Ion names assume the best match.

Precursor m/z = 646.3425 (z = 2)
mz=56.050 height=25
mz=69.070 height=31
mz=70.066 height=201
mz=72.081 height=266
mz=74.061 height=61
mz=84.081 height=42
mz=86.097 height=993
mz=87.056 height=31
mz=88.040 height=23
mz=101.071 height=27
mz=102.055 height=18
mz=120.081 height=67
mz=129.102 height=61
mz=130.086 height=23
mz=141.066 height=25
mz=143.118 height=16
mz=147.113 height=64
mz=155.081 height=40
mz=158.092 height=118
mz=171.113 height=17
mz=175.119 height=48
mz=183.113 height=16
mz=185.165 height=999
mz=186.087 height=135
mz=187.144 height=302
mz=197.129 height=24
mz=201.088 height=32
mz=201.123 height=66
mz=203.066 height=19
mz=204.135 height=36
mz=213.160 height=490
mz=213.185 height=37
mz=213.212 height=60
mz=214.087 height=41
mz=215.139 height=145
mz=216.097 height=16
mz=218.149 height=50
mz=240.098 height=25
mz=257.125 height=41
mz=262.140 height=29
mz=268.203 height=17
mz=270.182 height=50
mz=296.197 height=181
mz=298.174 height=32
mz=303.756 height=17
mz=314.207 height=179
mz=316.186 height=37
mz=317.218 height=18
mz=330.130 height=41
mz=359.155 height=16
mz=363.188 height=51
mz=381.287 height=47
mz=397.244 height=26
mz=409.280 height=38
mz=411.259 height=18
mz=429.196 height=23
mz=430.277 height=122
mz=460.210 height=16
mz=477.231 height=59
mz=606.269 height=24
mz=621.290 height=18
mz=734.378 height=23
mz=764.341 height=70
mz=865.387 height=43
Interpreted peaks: 147.113 is y1 +K; 262.140 is y2 +D; 363.188 is y3 +T; 477.231 is y4 +N; 606.269 is y5 +E; 764.341 is y7 +GT; 865.387 is y8 +T; 213.160 is b2 +IV; 314.207 is b3 +T; 129.102 is y1-H2O; 130.086 is y1-NH3; 296.197 is b3-H2O; 409.280 is b4-H2O; 185.165 is a2; 183.113 is internal-VT-H2O; 187.144 is internal-TL-CO; 197.129 is internal-TL-H2O; 201.123 is internal-VT; 215.139 is internal-TL; 216.097 is internal-NT; 298.174 is internal-TLT-H2O; 316.186 is internal-TLT; 72.081 is imm V; 74.061 is imm T; 84.081 is imm K-NH3; 86.097 is imm L/I; 87.056 is imm N; 88.040 is imm D; 102.055 is imm E
Interpretation: IVTLTGTENTDK 99%
Modified residues: none; Theoretical neutral mass: 1290.6667 Da; Protein: Beta sliding clamp (dnaN, A0A3F3HG34); Position in protein: 186-197; Residues whose order the peaks leave open: I1-V2, G6-T7

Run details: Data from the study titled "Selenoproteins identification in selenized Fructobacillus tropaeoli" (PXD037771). Material from Fructobacillus tropaeoli was analysed. Sample details: strain: CRL 2034; material: cell-free extract; medium: MRSf; time: 24 h growth; extract: size-exclusion chromatography selenium peak fraction, trypsin digest. The sample was digested using trypsin. Instrument = Q Exactive HF; fragmentation = HCD.